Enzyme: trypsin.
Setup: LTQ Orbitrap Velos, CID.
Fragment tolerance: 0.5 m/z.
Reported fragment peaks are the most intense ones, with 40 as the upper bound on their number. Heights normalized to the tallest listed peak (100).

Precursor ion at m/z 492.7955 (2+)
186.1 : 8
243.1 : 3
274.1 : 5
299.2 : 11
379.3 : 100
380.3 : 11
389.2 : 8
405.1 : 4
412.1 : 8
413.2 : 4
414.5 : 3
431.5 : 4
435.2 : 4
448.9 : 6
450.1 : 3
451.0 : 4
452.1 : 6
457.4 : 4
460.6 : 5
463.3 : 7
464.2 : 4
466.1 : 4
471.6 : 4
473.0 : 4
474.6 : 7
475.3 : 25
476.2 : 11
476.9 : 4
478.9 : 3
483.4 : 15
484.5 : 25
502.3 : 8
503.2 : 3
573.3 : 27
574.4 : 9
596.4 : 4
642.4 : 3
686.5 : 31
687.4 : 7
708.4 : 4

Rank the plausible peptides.
QGLLAEVVR 95%

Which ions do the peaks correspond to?
186.1 -> b2, 274.1 -> y2, 299.2 -> b3, 412.1 -> b4, 483.4 -> b5, 502.3 -> y4, 503.2 -> y4+i, 573.3 -> y5, 574.4 -> y5+i, 686.5 -> y6, 687.4 -> y6+i

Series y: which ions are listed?
y2, y4, y5 and y6.